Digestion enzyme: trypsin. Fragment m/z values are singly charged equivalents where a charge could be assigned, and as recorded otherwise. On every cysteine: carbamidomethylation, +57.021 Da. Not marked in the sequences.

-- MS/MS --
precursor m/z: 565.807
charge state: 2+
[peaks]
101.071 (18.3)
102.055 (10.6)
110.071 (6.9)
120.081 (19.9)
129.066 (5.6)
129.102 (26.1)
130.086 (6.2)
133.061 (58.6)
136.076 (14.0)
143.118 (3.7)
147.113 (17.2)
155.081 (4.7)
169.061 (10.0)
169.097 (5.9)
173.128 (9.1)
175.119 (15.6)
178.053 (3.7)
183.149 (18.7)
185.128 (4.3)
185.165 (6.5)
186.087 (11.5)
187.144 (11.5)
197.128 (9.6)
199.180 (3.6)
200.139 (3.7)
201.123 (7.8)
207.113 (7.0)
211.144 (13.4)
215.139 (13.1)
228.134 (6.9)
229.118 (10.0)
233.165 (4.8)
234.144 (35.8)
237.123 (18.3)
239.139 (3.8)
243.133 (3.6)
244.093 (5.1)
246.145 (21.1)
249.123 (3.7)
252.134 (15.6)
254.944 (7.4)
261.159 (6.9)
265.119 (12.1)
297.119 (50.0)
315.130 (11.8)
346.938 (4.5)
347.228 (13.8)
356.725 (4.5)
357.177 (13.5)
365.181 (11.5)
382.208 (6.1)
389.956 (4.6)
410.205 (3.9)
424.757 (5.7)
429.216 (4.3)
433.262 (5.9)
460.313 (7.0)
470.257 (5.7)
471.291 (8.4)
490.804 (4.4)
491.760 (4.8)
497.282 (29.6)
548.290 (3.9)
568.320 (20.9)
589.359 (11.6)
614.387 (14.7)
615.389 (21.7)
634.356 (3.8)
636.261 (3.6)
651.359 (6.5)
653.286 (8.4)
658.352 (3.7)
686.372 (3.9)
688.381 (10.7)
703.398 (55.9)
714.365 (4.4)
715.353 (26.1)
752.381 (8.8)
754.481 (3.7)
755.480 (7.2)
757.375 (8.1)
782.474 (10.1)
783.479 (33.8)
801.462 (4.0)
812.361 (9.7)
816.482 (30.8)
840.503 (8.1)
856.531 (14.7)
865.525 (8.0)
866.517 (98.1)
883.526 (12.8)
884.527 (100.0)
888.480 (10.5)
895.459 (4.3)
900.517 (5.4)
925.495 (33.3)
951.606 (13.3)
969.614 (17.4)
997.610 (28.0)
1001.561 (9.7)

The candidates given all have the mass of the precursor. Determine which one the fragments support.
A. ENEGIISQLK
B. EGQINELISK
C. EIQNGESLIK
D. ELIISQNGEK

(B)
The number of matched b and y ions is 3 for A, 9 for B, 6 for C and 4 for D.

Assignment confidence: near certain, 99%
Matched peaks: 101.071 Imm-Q | 102.055 a1 | 129.102 y1-18 | 130.086 y1-17 | 147.113 y1 | 169.061 b2-18 | 234.144 y2 | 297.119 b3-18 | 315.130 b3 | 347.228 y3 | 357.177 int INE | 410.205 b4-18 | 460.313 y4 | 470.257 int INEL | 589.359 y5 | 653.286 b6-18 | 686.372 y6-17 | 703.398 y6 | 816.482 y7 | 1001.561 y9